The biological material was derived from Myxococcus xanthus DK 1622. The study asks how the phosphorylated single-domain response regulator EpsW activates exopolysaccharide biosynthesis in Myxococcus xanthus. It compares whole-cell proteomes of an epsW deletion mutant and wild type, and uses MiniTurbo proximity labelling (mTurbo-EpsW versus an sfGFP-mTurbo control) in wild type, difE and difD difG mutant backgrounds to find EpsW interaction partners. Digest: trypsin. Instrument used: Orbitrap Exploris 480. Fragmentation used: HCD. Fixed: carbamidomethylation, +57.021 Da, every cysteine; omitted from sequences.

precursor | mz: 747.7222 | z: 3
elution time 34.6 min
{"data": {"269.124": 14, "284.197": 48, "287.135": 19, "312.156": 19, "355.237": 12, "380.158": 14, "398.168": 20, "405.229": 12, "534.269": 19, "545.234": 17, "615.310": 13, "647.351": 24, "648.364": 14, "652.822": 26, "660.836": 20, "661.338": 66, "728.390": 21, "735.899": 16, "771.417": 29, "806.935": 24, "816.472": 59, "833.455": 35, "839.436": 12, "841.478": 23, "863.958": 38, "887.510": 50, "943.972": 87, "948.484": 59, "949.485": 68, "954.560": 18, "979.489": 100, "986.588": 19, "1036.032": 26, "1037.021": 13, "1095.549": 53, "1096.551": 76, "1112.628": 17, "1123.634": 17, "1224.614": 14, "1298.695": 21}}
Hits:
1) GLLACNAAAFEHVAPVVAGFAR [0.99]
Mods: only the fixed ones
Elemental formula: C101H157N29O27S
Calculated mass: 2240.1524 Da
Precursor error: -3.4 ppm
Bonds covered: 11 of 21
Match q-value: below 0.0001
Taxon: Myxococcus xanthus
Order not fixed by the main ion series: G1-L2, A9-E11, P15-R22
Interpreted peaks: y_19++ (979.489), y_18++ (943.972), y_8 (816.472), y_9 (887.510), b_3 (284.197), y_17++ (863.958), y_15++ (771.417), y_20++ (1036.032), y_16++ (806.935), y_10 (986.588), y_11 (1123.634), y_14++ (735.899), b_4 (355.237)
Likely also present: DGPQFDSVLEMVR/2 at m/z 746.86, with b_4 (398.168), y_3 (405.229), y_4 (534.269), b_5 (545.234), y_7 (833.455), y_8 (948.484), y_9 (1095.549)